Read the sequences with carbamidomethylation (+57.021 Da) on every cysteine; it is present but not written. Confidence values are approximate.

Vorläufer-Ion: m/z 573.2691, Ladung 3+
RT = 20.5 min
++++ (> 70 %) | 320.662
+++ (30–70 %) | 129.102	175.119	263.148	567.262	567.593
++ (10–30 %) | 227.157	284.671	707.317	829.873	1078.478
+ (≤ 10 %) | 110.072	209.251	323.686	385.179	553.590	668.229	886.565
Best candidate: RPRDDEEEEQKMR
Probability correct: 0.90
Modifications: none; Mass error: +0.3 ppm; Explained intensity: 70%; Neutral mass: 1716.785 Da
Assignments: 175.119 y1 | 1078.478 y8 | 263.148 b4²⁺ | 320.662 b5²⁺ | 385.179 b6²⁺ | 567.262 p-H2O³⁺ | 567.593 p-NH3³⁺

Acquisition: The sample originates from Homo sapiens. The sample was digested using trypsin. Acquired on Q Exactive HF.